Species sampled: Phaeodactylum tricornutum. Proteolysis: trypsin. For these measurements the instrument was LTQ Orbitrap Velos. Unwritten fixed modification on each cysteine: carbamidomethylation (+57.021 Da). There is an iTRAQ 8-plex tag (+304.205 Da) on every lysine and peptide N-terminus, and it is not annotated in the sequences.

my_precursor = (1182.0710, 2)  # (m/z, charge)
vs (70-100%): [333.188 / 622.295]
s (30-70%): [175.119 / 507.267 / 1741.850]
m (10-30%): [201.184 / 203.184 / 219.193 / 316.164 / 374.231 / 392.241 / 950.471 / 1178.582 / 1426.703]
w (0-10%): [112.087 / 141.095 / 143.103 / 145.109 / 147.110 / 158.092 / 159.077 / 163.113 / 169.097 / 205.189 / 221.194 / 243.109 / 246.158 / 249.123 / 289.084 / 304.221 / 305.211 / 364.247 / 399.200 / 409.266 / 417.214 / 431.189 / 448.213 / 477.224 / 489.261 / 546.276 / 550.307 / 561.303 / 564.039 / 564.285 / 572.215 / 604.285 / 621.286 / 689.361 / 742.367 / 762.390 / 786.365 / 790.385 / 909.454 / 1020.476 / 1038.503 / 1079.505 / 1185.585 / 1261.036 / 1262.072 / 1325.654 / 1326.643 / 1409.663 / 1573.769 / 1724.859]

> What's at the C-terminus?
R (arginine).

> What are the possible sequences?
- SDDPAFTFVEFNQLDSAR - 0.99

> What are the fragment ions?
{"112.087": "imm(R-NH3)", "158.092": "y1-NH3", "159.077": "internal-SA", "169.097": "internal-PA", "175.119": "y1", "243.109": "internal-NQ", "246.158": "y2", "249.123": "internal-FT", "305.211": "tag ion", "316.164": "y3-NH3", "333.188": "y3", "364.247": "a1", "392.241": "b1", "417.214": "internal-PAFT", "431.189": "y4-NH3", "448.213": "y4", "489.261": "b2-H2O", "507.267": "b2", "561.303": "y5", "564.285": "internal-PAFTF", "604.285": "b3-H2O", "622.295": "b3", "689.361": "y6", "762.390": "a5", "786.365": "y7-NH3", "790.385": "b5", "950.471": "y8", "1020.476": "b7-H2O", "1038.503": "b7", "1079.505": "y9", "1178.582": "y10", "1185.585": "b8", "1325.654": "y11", "1409.663": "y12-NH3", "1426.703": "y12", "1573.769": "y13", "1724.859": "y15-NH3", "1741.850": "y15"}

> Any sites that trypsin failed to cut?
The peptide contains none.

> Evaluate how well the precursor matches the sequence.
The deviation from the calculated m/z of 1182.0765 is -4.6 ppm.

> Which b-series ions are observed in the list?
b1, b2, b3, b5, b7 and b8.